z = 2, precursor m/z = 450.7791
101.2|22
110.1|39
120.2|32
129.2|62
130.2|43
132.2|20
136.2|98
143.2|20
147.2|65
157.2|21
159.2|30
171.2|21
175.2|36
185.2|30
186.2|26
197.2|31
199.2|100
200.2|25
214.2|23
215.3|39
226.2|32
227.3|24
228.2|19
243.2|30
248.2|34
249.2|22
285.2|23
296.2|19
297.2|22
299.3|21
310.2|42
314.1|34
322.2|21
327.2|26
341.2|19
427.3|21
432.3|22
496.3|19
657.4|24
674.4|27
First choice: LLQNAITK, probability 0.98
Formula: C40H73N11O12; Precursor mass error: -0.4 ppm; Intensity explained: 28%; Bond coverage: 4 of 7; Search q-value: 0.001; Species: Apis mellifera; Stretches of unproven order: Q3-N4, A5-I6
Assignments:
129.2 → y1-H2O
147.2 → y1
199.2 → a2
248.2 → y2
327.2 → a3
432.3 → y4
657.4 → y6-NH3
674.4 → y6

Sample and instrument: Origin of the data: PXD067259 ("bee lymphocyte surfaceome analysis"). Species sampled: Apis mellifera. Sample conditions: material: hemocytes; extract: cell-surface tryptic shaving peptides. The proteins had been digested by trypsin. The fragmentation method was HCD, and the measurements were made on Orbitrap Exploris 240. Expect fragment mass errors of up to 0.5 m/z.